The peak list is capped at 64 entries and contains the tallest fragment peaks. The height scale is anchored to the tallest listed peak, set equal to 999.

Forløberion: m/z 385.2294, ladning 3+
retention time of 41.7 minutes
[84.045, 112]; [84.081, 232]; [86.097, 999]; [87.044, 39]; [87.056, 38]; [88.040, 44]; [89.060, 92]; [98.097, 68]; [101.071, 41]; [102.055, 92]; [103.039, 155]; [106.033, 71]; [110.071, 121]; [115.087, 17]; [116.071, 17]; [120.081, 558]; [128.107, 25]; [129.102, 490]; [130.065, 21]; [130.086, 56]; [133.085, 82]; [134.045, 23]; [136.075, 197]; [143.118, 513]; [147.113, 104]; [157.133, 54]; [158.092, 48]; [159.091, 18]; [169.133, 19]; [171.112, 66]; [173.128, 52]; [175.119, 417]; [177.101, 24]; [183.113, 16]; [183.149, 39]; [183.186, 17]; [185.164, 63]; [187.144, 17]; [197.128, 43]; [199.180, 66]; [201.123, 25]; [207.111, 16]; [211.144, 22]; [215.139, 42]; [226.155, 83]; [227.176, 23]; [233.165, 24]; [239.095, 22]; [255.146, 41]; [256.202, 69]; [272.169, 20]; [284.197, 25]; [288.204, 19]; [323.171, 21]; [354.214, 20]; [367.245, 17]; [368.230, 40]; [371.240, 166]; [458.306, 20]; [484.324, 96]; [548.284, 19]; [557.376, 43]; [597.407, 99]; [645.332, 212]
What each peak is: 84.045 imm E-H2O; 84.081 imm K-NH3; 86.097 imm L/I; 102.055 imm E; 120.081 imm F; 143.118 a1; 158.092 y1-NH3; 171.112 b1; 175.119 y1; 183.149 IP-CO internal; 211.144 IP internal; 226.155 PK internal; 255.146 y2-NH3; 256.202 a2; 272.169 y2; 284.197 b2; 323.171 y5 2+; 368.230 b6 2+; 548.284 y4; 645.332 y5
Ranked matches:
* [+57.0215]-IIPKPEFPR (80%)

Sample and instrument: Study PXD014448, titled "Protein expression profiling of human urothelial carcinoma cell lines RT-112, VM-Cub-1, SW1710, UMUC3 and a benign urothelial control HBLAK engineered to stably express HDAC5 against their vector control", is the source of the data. Sample from Homo sapiens. Experimental condition: strain: HBLAK; material: cultured cells; genotype: empty vector control; health: benign urothelial; medium: CnT-Prime epithelial culture medium. Peptides were produced with trypsin as the protease. How were the spectra acquired? On Q Exactive, using HCD.